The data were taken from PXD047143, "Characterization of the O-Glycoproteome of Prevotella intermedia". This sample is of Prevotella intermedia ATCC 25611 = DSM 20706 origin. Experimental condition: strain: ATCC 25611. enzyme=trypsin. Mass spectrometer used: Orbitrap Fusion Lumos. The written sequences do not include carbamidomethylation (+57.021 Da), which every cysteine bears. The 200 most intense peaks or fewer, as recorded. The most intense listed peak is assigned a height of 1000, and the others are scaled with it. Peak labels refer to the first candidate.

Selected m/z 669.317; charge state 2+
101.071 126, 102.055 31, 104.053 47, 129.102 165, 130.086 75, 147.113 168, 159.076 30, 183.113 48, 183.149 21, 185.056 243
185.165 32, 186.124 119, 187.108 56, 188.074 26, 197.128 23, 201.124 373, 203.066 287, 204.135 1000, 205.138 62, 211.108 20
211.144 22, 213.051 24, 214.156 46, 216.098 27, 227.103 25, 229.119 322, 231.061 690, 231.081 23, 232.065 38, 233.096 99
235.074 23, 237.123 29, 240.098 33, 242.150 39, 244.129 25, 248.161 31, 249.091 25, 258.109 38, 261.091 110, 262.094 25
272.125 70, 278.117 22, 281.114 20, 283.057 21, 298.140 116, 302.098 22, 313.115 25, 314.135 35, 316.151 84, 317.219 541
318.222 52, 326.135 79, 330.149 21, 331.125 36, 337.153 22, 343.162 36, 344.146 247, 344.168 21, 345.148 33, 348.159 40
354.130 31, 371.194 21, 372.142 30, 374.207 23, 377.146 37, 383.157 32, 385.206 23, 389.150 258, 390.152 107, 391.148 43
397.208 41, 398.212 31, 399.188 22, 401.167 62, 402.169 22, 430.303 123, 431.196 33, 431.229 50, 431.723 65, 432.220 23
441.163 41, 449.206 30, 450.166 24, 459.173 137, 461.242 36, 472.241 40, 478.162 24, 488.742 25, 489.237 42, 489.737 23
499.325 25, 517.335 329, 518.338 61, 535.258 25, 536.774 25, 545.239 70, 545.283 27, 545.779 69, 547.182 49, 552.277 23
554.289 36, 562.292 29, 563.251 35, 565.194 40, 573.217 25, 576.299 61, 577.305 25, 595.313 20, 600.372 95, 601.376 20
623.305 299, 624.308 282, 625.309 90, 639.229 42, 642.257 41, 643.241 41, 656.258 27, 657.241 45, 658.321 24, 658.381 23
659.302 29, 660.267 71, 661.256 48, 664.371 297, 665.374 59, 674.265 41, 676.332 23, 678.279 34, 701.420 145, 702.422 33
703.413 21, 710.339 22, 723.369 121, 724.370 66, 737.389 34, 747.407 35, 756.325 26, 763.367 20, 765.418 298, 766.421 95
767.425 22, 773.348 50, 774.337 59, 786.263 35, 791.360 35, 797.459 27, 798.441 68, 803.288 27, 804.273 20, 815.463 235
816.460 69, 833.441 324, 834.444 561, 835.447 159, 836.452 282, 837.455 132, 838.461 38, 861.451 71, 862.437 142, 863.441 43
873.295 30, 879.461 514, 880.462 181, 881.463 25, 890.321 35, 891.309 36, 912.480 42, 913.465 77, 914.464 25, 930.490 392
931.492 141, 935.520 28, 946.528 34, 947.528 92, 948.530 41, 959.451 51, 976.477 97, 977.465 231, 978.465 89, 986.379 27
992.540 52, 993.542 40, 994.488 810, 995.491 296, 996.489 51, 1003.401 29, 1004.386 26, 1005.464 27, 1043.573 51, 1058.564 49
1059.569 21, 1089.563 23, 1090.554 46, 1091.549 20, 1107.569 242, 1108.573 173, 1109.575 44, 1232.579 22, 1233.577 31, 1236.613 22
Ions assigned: {"204.135": "y2", "994.488": "y9", "231.061": "b2", "317.219": "y3", "879.461": "y8", "930.490": "y9-CH4SO", "201.124": "int. SL", "517.335": "y5", "765.418": "y7", "664.371": "y6", "995.491": "y9 isotope", "203.066": "a2", "344.146": "b3", "1107.569": "y10", "815.463": "y8-CH4SO", "977.465": "y9-NH3", "880.462": "y8 isotope", "1108.573": "y10 isotope", "147.113": "y1", "129.102": "y1-H2O", "701.420": "y7-CH4SO", "862.437": "y8-NH3", "931.492": "y9-CH4SO isotope", "459.173": "b4", "430.303": "y4", "186.124": "y2-H2O", "976.477": "y9-H2O", "600.372": "y6-CH4SO", "766.421": "y7 isotope", "978.465": "y9-NH3 isotope", "316.151": "a3", "326.135": "b3-H2O", "130.086": "y1-NH3", "861.451": "y8-H2O", "816.460": "y8-CH4SO isotope", "545.779": "y10-NH3++", "431.723": "y8-NH3++", "205.138": "y2 isotope", "518.338": "y5 isotope", "665.374": "y6 isotope", "187.108": "y2-NH3", "318.222": "y3 isotope", "996.489": "y9 2nd isotope", "1043.573": "y10-CH4SO", "431.229": "y8-H2O++", "183.113": "int. SL-H2O", "104.053": "M immonium", "1090.554": "y10-NH3", "657.241": "b6-NH3", "1109.575": "y10 2nd isotope", "863.441": "y8-NH3 isotope", "489.237": "y9-NH3++", "441.163": "b4-H2O", "674.265": "b6", "348.159": "int. M[Oxidation]SL", "232.065": "b2 isotope", "461.242": "int. M[Oxidation]SLL", "331.125": "int. DNT", "554.289": "y10++", "343.162": "int. LDN", "891.309": "b8-NH3", "747.407": "y7-H2O", "890.321": "b8-H2O", "345.148": "b3 isotope", "702.422": "y7-CH4SO isotope", "449.206": "int. TM[Oxidation]SL", "1003.401": "b9-H2O", "656.258": "b6-H2O", "803.288": "b7-H2O", "216.098": "int. NT", "545.283": "y10-H2O++", "1004.386": "b9-NH3", "499.325": "y5-H2O", "573.217": "b5", "881.463": "y8 2nd isotope", "488.742": "y9-H2O++", "313.115": "int. DNT-H2O", "249.091": "int. TM[Oxidation]", "478.162": "int. DNTM[Oxidation]", "213.051": "b2-H2O", "450.166": "int. NTM[Oxidation]S", "1089.563": "y10-H2O", "374.207": "y7-H2O++", "489.737": "y9-NH3++ isotope", "235.074": "int. M[Oxidation]S", "231.081": "int. TM[Oxidation]-H2O", "767.425": "y7 2nd isotope", "330.149": "int. M[Oxidation]SL-H2O", "804.273": "b7-NH3", "1091.549": "y10-NH3 isotope", "601.376": "y6-CH4SO isotope"}
Rank 1: DDLDNTM[Oxidation]SLLGK
Confidence: very strong
Modified residues: oxidation on M7; Formula: C54H92N14O23S; Calculated mass: 1336.6180 Da; Explained intensity: 62%; Cleavages seen: 10 of 11
Likely also present: VEDGVLFNDVTK, 2+, precursor 668.34. Ions: b2 229.119, y2 248.161, b4 401.167, y5 576.299, y6 723.369, y7 836.452, y8 935.520, y9 992.540, y11 1236.613